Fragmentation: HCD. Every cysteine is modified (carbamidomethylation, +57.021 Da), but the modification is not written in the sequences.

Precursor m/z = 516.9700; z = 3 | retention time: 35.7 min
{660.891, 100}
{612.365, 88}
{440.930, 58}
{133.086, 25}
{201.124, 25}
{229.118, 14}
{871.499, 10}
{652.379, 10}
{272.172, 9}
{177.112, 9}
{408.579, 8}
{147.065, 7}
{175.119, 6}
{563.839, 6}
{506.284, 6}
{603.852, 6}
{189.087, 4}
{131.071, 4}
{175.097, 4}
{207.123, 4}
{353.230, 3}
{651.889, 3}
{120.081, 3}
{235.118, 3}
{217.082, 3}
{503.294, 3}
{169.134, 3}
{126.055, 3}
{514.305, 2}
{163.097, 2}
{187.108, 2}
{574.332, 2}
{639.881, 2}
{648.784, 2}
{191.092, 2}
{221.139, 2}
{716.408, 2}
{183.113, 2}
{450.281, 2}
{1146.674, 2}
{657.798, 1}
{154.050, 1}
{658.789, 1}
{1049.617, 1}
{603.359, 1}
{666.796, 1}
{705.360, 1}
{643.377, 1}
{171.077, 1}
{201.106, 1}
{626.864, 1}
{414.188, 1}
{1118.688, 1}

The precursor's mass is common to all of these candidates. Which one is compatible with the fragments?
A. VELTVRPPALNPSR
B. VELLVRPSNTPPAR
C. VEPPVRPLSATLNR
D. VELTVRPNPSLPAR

C
Compare the matched b and y ions: 3 for A, 5 for B, 9 for C and 5 for D.

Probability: 90%
Peak annotations: {"y1": 175.12, "a2": 201.12, "b2": 229.12, "int PVR": 353.23, "y11 3+": 408.58, "y12 3+": 440.93, "int PPVR": 450.28, "y4": 503.29, "y9 2+": 514.31, "y10 2+": 563.84, "y5": 574.33, "y11-H2O 2+": 603.36, "y11-NH3 2+": 603.85, "y11 2+": 612.37, "y12-H2O 2+": 651.89, "y12-NH3 2+": 652.38, "y12 2+": 660.89, "y13-H2O 2+": 716.41, "y8": 871.50}